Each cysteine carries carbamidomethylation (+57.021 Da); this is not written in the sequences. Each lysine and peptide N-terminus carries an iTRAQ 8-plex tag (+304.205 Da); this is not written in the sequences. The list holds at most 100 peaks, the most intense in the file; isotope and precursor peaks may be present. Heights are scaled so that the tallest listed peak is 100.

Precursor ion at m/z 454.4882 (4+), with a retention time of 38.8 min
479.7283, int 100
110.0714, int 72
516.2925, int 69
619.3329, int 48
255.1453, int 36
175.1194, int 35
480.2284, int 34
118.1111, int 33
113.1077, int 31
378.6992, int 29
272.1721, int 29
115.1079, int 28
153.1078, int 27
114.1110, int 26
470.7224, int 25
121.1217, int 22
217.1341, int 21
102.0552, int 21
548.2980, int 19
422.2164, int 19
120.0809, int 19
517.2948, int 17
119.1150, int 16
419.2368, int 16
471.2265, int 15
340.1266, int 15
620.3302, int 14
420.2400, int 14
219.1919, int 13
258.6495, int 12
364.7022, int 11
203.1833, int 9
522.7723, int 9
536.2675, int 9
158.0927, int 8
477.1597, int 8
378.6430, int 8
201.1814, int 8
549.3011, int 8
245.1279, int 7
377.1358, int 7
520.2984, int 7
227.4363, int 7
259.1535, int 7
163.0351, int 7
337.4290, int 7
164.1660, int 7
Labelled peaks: 102.0552 (immonium E) | 110.0714 (immonium H) | 113.1077 (tag reporter) | 114.1110 (tag reporter) | 115.1079 (tag reporter) | 118.1111 (tag reporter) | 119.1150 (tag reporter) | 121.1217 (tag reporter) | 158.0927 (y1-17) | 175.1194 (y1) | 217.1341 (int. PF-28) | 245.1279 (int. PF) | 255.1453 (y2-17) | 258.6495 (y4^2) | 259.1535 (y4^2 M+1) | 272.1721 (y2) | 340.1266 (int. HSD) | 378.6992 (b5^2) | 419.2368 (y3) | 422.2164 (b6^2) | 470.7224 (b7-18^2) | 471.2265 (b7-18^2 M+1) | 479.7283 (b7^2) | 480.2284 (b7^2 M+1) | 516.2925 (y4) | 517.2948 (y4 M+1) | 520.2984 (a3) | 536.2675 (b8^2) | 548.2980 (b3) | 549.3011 (b3 M+1) | 619.3329 (b4)
Top candidate: DGAAHSDIEVPFPR (99%)
Modified residues: only the fixed ones | Monoisotopic mass: 1813.9266 Da | Precursor mass error: -1.6 ppm | Matched intensity: 83% | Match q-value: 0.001 | Source protein: Collagen alpha-5(VI) chain (COL6A5, A0A452E5V7) | Protein's organism: Capra hircus | Residues whose order the peaks leave open: D1-A3, E9-V10

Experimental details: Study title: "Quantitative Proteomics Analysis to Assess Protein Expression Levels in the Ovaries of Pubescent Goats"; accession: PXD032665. The sample material stems from Capra hircus. The protein sample was treated with trypsin for digestion. Spectrometer: Q Exactive HF.